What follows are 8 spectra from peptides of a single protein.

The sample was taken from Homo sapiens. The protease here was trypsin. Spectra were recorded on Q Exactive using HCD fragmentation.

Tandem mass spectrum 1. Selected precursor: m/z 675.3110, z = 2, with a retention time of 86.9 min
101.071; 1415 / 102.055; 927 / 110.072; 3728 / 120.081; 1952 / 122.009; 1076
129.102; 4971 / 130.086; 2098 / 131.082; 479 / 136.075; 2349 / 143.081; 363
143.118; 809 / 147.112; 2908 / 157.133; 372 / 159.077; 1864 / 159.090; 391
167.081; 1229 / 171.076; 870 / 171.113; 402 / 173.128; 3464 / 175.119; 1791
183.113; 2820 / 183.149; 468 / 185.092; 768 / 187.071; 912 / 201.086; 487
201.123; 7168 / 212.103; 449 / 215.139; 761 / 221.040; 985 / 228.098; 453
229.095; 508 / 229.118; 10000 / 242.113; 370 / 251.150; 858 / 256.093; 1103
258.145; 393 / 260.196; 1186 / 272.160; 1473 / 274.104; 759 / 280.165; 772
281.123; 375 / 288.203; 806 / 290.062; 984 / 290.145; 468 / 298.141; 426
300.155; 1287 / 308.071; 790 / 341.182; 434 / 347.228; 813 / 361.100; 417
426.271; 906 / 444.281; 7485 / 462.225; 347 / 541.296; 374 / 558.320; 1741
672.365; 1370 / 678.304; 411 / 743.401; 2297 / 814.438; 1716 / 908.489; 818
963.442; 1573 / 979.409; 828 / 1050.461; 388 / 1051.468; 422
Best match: LDASC[Methylthio]AANNPSLK
Probability: 0.99
Could also be: none close
Labelled peaks:
m/z 229.118: b2
m/z 444.281: y4
m/z 201.123: a2
m/z 129.102: y1-H2O
m/z 147.112: y1
m/z 743.401: y7
m/z 130.086: y1-NH3
m/z 159.077: int. AS
m/z 558.320: y5
m/z 814.438: y8
m/z 963.442: y9
m/z 272.160: a3
m/z 672.365: y6
m/z 300.155: b3
m/z 167.081: int. PS-H2O
m/z 260.196: y2
m/z 256.093: int. DAS-H2O
m/z 221.040: int. C[Methylthio]A
m/z 290.062: int. ASC[Methylthio]-H2O
m/z 187.071: int. DA
m/z 426.271: y4-H2O
m/z 347.228: y3
m/z 308.071: int. ASC[Methylthio]
m/z 185.092: int. PS
m/z 274.104: int. DAS
m/z 131.082: int. AS-CO
m/z 212.103: int. NP
m/z 1051.468: y10 M+1
m/z 1050.461: y10
m/z 541.296: y5-NH3
m/z 143.081: int. AA

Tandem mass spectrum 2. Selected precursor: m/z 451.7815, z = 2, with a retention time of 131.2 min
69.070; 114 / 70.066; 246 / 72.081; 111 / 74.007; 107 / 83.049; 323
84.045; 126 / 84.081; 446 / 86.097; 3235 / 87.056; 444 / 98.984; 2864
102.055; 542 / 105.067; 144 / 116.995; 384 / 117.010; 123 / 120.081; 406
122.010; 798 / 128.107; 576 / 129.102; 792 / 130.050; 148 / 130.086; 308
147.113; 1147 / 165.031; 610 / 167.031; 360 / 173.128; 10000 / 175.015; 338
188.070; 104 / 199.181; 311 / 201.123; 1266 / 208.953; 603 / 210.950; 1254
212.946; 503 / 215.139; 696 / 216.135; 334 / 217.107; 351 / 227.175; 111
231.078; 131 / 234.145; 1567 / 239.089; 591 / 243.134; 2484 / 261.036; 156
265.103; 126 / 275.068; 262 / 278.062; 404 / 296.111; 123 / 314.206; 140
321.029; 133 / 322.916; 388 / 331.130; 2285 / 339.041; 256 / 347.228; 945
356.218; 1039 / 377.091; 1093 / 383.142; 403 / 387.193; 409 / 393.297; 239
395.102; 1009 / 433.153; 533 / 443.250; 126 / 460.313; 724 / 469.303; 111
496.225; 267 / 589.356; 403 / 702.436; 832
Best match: SILEILSK
Probability: 0.99
Could also be: none close
Labelled peaks:
m/z 173.128: a2
m/z 86.097: immonium L/I
m/z 243.134: int. LE
m/z 234.145: y2
m/z 201.123: b2
m/z 147.113: y1
m/z 356.218: int. ILE
m/z 347.228: y3
m/z 702.436: y6
m/z 129.102: y1-H2O
m/z 460.313: y4
m/z 215.139: int. LE-CO
m/z 102.055: immonium E
m/z 84.081: immonium K-NH3
m/z 589.356: y5
m/z 216.135: y2-H2O
m/z 199.181: int. IL-CO
m/z 130.086: y1-NH3
m/z 314.206: b3
m/z 84.045: immonium E-H2O
m/z 443.250: b4
m/z 469.303: int. ILEI
m/z 227.175: int. IL

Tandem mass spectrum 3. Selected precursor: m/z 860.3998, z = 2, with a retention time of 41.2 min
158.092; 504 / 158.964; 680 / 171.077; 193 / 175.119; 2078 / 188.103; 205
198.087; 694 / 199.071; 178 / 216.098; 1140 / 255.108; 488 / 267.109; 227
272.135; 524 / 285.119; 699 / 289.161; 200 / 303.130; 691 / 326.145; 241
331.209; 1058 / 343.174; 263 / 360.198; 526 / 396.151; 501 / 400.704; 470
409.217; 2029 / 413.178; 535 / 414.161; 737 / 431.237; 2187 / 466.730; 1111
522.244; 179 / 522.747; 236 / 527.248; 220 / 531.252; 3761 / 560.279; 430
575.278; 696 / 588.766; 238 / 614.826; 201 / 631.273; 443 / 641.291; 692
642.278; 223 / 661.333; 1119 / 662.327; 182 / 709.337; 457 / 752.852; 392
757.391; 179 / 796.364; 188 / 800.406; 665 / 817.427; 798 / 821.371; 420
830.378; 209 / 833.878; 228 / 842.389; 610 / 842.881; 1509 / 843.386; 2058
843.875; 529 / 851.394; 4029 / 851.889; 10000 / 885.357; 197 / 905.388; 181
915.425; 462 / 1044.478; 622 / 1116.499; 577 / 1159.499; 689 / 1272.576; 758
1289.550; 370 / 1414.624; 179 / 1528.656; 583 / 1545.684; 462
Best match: QSSQLDEDRTEAANR
Probability: 0.99
Could also be: none close
Labelled peaks:
m/z 851.889: precursor-NH3(2+)
m/z 851.394: precursor-H2O(2+)
m/z 531.252: y9(2+)
m/z 431.237: y4
m/z 175.119: y1
m/z 409.217: y7(2+)
m/z 216.098: b2
m/z 661.333: y6
m/z 466.730: y8(2+)
m/z 817.427: y7
m/z 1272.576: y11-NH3
m/z 414.161: b4-NH3
m/z 285.119: b3-H2O
m/z 198.087: b2-H2O
m/z 641.291: b6-H2O
m/z 303.130: b3
m/z 1159.499: y10-NH3
m/z 800.406: y7-NH3
m/z 1044.478: y9-NH3
m/z 1528.656: b14-NH3
m/z 413.178: b4-H2O
m/z 360.198: y3
m/z 272.135: y2-NH3
m/z 158.092: y1-NH3
m/z 400.704: y7-NH3(2+)
m/z 915.425: y8-NH3
m/z 1545.684: b14
m/z 709.337: y12(2+)
m/z 560.279: y5
m/z 752.852: y13(2+)
m/z 1289.550: b11
m/z 343.174: y3-NH3
m/z 588.766: y10(2+)
m/z 642.278: b6-NH3
m/z 527.248: b5-NH3
m/z 188.103: a2
m/z 289.161: y2
m/z 885.357: b8-H2O
m/z 796.364: y14(2+)
m/z 522.244: y9-H2O(2+)
m/z 199.071: b2-NH3

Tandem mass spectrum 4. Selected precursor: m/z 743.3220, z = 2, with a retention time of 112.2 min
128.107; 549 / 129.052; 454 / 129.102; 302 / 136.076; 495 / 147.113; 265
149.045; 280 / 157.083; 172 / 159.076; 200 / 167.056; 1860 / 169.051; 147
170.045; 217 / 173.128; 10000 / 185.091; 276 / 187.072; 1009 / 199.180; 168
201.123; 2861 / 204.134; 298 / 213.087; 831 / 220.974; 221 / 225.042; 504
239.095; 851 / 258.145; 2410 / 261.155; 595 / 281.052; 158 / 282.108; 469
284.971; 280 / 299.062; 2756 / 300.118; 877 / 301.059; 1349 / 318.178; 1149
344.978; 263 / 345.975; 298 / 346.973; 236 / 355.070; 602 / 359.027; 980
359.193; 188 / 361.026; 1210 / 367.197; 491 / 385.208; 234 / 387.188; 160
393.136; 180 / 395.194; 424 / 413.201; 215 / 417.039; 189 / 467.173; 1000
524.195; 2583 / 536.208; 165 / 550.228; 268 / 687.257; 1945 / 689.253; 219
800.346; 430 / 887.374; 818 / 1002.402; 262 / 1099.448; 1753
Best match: SIGEPDSLYGC[Methylthio]GGGK
Probability: 0.99
Could also be: none close
Labelled peaks:
m/z 173.128: a2
m/z 201.123: b2
m/z 524.195: y6
m/z 258.145: b3
m/z 687.257: y7
m/z 1099.448: y11
m/z 318.178: y4
m/z 187.072: int. GE
m/z 467.173: y5
m/z 300.118: int. PDS
m/z 213.087: int. PD
m/z 887.374: y9
m/z 261.155: y3
m/z 136.076: immonium Y
m/z 282.108: int. PDS-H2O
m/z 800.346: y8
m/z 129.102: y1-H2O
m/z 204.134: y2
m/z 185.091: int. PD-CO
m/z 550.228: y11(2+)
m/z 147.113: y1
m/z 1002.402: y10
m/z 413.201: int. PDSL
m/z 159.076: int. GE-CO
m/z 359.193: a4
m/z 387.188: b4

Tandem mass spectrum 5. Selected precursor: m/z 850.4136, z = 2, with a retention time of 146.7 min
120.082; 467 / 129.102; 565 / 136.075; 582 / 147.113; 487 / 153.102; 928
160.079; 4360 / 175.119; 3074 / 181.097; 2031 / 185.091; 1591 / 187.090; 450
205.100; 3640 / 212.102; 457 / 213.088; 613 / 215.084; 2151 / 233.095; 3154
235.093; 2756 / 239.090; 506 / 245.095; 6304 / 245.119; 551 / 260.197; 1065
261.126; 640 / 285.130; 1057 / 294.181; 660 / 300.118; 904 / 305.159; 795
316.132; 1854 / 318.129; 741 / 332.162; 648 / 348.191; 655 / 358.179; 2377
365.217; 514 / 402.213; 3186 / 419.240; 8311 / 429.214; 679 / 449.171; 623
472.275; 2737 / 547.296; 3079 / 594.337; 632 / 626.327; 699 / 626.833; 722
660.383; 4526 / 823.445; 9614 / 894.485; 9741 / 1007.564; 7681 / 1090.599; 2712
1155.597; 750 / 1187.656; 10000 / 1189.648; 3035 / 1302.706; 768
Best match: MTTDPM[Oxidation]LAYLQPFR
Probability: 0.99
Could also be: none close
Labelled peaks:
m/z 1187.656: y10-CH4SO
m/z 894.485: y7
m/z 823.445: y6
m/z 419.240: y3
m/z 1007.564: y8
m/z 245.095: int. PM[Oxidation]
m/z 660.383: y5
m/z 205.100: a2
m/z 402.213: y3-NH3
m/z 233.095: b2
m/z 547.296: y4
m/z 175.119: y1
m/z 1090.599: y9-CH4SO
m/z 358.179: int. PM[Oxidation]L
m/z 215.084: b2-H2O
m/z 316.132: b3-H2O
m/z 185.091: int. DP-CO
m/z 300.118: int. TTD-H2O
m/z 305.159: y2-NH3
m/z 318.129: int. TTD
m/z 626.833: y10(2+) M+1
m/z 626.327: y10(2+)
m/z 429.214: int. PM[Oxidation]LA
m/z 348.191: int. LAY
m/z 332.162: int. M[Oxidation]LA
m/z 261.126: int. M[Oxidation]L
m/z 449.171: b4
m/z 213.088: int. DP
m/z 136.075: immonium Y
m/z 120.082: immonium F

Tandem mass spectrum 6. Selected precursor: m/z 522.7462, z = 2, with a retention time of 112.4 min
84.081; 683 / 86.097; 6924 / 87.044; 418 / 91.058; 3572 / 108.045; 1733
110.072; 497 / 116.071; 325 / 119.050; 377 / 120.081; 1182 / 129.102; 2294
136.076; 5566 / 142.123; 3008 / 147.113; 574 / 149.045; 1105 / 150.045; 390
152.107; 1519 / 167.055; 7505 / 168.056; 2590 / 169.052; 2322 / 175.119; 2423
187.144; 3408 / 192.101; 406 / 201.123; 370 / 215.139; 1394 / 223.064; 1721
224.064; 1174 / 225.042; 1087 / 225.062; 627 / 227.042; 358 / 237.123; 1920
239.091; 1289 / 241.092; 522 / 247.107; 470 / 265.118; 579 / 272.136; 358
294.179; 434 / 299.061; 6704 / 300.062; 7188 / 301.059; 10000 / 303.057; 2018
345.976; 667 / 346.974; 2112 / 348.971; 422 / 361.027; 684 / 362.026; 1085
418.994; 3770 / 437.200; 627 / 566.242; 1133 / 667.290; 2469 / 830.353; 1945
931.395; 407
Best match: LTYTEC[Methylthio]LR
Probability: 0.99
Could also be: none close
Labelled peaks:
m/z 86.097: immonium L/I
m/z 136.076: immonium Y
m/z 187.144: a2
m/z 667.290: y5
m/z 175.119: y1
m/z 830.353: y6
m/z 215.139: b2
m/z 566.242: y4
m/z 437.200: y3
m/z 931.395: y7

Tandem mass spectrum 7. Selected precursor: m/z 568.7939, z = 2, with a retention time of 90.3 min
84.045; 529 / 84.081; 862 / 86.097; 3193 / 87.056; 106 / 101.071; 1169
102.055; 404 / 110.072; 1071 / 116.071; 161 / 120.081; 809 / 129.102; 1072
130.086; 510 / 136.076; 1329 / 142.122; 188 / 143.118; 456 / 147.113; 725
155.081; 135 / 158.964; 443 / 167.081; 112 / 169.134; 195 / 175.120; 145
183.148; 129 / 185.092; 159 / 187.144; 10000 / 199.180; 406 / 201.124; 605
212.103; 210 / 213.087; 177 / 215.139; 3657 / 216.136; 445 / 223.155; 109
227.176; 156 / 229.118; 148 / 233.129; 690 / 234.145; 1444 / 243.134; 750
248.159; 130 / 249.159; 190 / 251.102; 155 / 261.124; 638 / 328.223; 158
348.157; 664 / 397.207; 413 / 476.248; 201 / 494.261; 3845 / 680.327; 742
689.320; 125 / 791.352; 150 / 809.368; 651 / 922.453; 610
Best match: TLLEADPYSK
Probability: 0.99
Could also be: none close
Labelled peaks:
m/z 187.144: a2
m/z 494.261: y4
m/z 215.139: b2
m/z 86.097: immonium L/I
m/z 234.145: y2
m/z 136.076: immonium Y
m/z 129.102: y1-H2O
m/z 84.081: immonium K-NH3
m/z 243.134: int. LE
m/z 680.327: y6
m/z 147.113: y1
m/z 233.129: int. PY-CO
m/z 348.157: int. PYS
m/z 809.368: y7
m/z 261.124: int. PY
m/z 922.453: y8
m/z 84.045: immonium E-H2O
m/z 130.086: y1-NH3
m/z 216.136: y2-H2O
m/z 397.207: y3
m/z 199.180: int. LL-CO
m/z 102.055: immonium E
m/z 476.248: y4-H2O
m/z 213.087: int. DP
m/z 185.092: int. DP-CO
m/z 328.223: b3
m/z 227.176: int. LL
m/z 251.102: int. YS
m/z 791.352: y7-H2O

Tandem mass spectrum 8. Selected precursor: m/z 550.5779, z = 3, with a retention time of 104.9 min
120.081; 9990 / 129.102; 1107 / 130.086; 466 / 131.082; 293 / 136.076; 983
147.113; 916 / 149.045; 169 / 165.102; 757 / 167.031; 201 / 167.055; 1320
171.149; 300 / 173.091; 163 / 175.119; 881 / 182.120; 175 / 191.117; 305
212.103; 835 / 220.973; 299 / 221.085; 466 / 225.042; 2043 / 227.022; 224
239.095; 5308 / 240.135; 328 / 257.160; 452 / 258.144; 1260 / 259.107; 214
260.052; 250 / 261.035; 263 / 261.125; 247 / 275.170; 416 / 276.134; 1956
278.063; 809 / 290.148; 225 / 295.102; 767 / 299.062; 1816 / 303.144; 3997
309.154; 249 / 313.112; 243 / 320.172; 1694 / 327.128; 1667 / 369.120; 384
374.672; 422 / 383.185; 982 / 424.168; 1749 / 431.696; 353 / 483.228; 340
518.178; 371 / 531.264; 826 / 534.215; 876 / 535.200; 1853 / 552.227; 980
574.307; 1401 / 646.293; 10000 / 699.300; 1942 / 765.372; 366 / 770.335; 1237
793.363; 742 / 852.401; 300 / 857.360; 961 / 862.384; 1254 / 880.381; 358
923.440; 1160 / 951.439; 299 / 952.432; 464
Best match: YRPNDFSAFQC[Methylthio]QK
Probability: 0.99
Could also be: none close
Labelled peaks:
m/z 646.293: b5
m/z 120.081: immonium F
m/z 303.144: b2-NH3
m/z 276.134: int. FQ
m/z 699.300: y5
m/z 535.200: y4-NH3
m/z 424.168: y3
m/z 320.172: b2
m/z 327.128: int. PND
m/z 258.144: y2-NH3
m/z 862.384: b7-H2O
m/z 770.335: y6
m/z 923.440: a8
m/z 129.102: y1-H2O
m/z 136.076: immonium Y
m/z 552.227: y4
m/z 857.360: y7
m/z 147.113: y1
m/z 534.215: y4-H2O
m/z 212.103: int. PN
m/z 531.264: b4
m/z 278.063: int. QC[Methylthio]
m/z 793.363: b6
m/z 130.086: y1-NH3
m/z 257.160: y2-H2O
m/z 275.170: y2
m/z 765.372: a6
m/z 880.381: b7
m/z 431.696: b7-H2O(2+)
m/z 483.228: int. RPND
m/z 852.401: a7
m/z 951.439: b8

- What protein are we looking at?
  Serine-protein kinase ATM (ATM, Q13315).